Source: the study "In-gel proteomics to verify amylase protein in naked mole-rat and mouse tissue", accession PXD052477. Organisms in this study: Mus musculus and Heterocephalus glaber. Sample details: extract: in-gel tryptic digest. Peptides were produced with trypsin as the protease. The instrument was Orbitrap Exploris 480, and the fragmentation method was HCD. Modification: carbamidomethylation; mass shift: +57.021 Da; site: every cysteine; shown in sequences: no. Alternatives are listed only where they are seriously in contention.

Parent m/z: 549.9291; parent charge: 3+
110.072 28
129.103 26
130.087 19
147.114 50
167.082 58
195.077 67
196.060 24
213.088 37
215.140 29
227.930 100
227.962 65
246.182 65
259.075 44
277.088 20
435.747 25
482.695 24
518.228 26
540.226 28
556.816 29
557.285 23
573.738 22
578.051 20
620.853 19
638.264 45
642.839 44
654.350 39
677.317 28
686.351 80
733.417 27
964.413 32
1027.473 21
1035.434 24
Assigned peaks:
* 147.11 = y1+ +K
* 246.18 = y2+ +V
* 733.42 = y7+
* 435.75 = y8++ +H
* 556.82 = y10++ +LE
* 642.84 = y12++ +GD
* 686.35 = y13++ +S
* 277.09 = b2+ +EM(ox)
* 129.10 = y1-H2O+
* 130.09 = y1-NH3+
* 654.35 = y13-CH4SO++
* 213.09 = b2-CH4SO+
* 259.08 = b2-H2O+
* 110.07 = imm H
Call: EM(ox)SGDLEHGM(ox)LAVVK - 0.99
Explained intensity: 45%; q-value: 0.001; Observed mass: 1646.765 Da; Order not shown by the fragments: E1-M2, G4-D5, L6-E7, G9-V13